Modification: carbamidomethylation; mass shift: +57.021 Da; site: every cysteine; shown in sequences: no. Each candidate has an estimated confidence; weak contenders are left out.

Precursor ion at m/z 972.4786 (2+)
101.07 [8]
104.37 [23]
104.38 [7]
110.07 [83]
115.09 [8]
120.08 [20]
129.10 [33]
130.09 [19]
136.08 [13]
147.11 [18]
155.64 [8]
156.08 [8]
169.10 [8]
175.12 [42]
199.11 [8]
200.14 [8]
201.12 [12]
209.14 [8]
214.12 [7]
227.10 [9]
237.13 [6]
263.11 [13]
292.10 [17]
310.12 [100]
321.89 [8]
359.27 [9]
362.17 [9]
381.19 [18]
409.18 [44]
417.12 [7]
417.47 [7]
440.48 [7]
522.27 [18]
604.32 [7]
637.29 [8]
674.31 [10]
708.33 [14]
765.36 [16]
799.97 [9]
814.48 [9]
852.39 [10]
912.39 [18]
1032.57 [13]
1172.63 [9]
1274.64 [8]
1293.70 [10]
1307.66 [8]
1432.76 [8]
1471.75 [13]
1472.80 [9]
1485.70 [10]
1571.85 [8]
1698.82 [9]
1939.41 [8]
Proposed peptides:
1) GDHVIDAGM(+15.99)PESFNVLVK | 99%
Modified residues: oxidation on M9
Formula: C85H134N22O28S
Theoretical neutral mass: 1942.9459 Da
Bond coverage: 9 of 17
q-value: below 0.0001
Organism: Bordetella bronchiseptica
Precursor neutral mass: 1942.943 Da
Stretches of unproven order: G1-H3, P10-V15, L16-V17
Interpreted peaks: [(110.07, "imm H"), (120.08, "imm F"), (129.10, "y1-18"), (130.09, "y1-17"), (147.11, "y1"), (199.11, "PE-28 internal"), (209.14, "HV-28 internal"), (214.12, "NV internal"), (227.10, "PE internal"), (237.13, "HV internal"), (292.10, "b3-18"), (310.12, "b3"), (359.27, "y3"), (381.19, "a4"), (409.18, "b4"), (522.27, "b5"), (637.29, "b6"), (708.33, "b7"), (765.36, "b8"), (912.39, "b9"), (1032.57, "y9"), (1172.63, "y11-64"), (1307.66, "y12")]

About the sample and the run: Material from Bordetella bronchiseptica was analysed. French press lysis; ultracentrifugation into soluble and insoluble fractions; short SDS-PAGE stacking, one gel slice per sample, in-gel trypsin digestion; nanoLC C18 500 mm, 170 min gradient; Q Exactive HCD top-15 DDA. Conditions of this sample: material: cells; medium: Stainer-Scholte medium. The proteins underwent trypsin digestion. Measured on Q Exactive.